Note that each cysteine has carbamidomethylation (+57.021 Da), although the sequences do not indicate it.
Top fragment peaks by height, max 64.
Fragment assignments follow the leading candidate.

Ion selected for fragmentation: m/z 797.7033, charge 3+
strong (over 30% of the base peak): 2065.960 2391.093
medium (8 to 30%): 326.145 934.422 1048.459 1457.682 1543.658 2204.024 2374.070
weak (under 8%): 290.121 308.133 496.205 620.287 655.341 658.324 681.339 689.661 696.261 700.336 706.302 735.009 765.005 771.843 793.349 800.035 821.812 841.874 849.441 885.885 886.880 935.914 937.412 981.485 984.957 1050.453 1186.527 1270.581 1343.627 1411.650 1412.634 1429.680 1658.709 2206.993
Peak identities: 934.422: y9; 1048.459: y10; 706.302: y13^2+; 771.843: y14^2+; 885.885: y16^2+; 984.957: y18^2+; 2065.960: y19; 735.009: y20^3+; 326.145: b3; 849.441: b8; 1343.627: b12; 1457.682: b13; 935.914: b17^2+; 308.133: b3-H2O; 1429.680: a13; 2391.093: precursor; 655.341: int PVVIDM
Likeliest peptide: TSHPVVIDMPEHNPGQMGGTMR - 90%
PTMs: none; Molecular formula: C99H159N31O32S3; Theoretical neutral mass: 2390.0930 Da; Error: -2.0 ppm; Explained intensity: 77%; Taxon: Mus musculus; Residues whose order the peaks leave open: T1-S2, I7-D8, P10-H12, P14-M17, G18-R22

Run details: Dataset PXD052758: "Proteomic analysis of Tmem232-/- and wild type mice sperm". Sample from Mus musculus. Experimental condition: material: sperm from caudal epididymis; time: 8 weeks old; multiplexed genotypes: Tmem232 knockout and wild type. Digested with trypsin. MS used: timsTOF Pro. Processing: isotope clusters collapsed and converted to charge 1; other peaks left as measured.